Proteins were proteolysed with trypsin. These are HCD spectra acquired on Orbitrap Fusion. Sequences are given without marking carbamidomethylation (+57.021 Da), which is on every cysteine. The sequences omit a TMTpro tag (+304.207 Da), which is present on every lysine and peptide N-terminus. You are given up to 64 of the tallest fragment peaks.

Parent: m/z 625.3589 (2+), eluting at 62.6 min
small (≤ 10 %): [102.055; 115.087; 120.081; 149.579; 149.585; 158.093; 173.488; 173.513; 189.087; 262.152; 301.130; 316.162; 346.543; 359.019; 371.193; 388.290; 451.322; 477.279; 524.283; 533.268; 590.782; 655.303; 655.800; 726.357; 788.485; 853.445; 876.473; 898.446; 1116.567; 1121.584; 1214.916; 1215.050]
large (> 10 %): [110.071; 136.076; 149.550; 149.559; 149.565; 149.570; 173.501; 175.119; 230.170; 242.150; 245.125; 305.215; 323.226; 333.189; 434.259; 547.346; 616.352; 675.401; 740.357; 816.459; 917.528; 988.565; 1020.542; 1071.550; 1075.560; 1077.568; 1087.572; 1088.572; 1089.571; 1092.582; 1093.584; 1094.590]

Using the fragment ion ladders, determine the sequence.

Converting the precursor at m/z 625.3589 (2+) to neutral mass gives 1248.703 Da.

y ladder from the C-terminus, baseline water + proton = 19.018:
y1 175.119: +156.101 = R
y2 262.152: +87.033 = S
y3 333.189: +71.037 = A
y(n) 816.459: +483.270 = residues left unassigned
From the end of the y ladder to the whole peptide (MH+): 433.25 = E with the terminal +304.21

b series | from N-terminus | start H+ (1.007):
b1 434.259: +433.252 = E with the terminal +304.21
b2 547.346: +113.087 = L/I
b3 675.401: +128.055 = Q
b4 788.485: +113.084 = L/I
b5 917.528: +129.043 = E
b6 988.565: +71.037 = A
The last b ion falls 243.13 short of MH+ minus water, which corresponds to a gap that could be R + S

The spectrum matches ELQIEASR, whose calculated mass is 1248.700 Da. The steps do not tell L from I, so the letters chosen there are not shown by the ladders.

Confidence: 99%
Labelled peaks: 675.401 (b3) | 175.119 (y1) | 816.459 (y7) | 333.189 (y3) | 917.528 (b5) | 434.259 (b1) | 616.352 (precursor-H2O^2) | 245.125 (y2-NH3) | 547.346 (b2) | 305.215 (intact tag) | 988.565 (b6) | 788.485 (b4) | 158.093 (y1-NH3) | 371.193 (internal QIE) | 316.162 (y3-NH3) | 102.055 (imm(E)) | 262.152 (y2)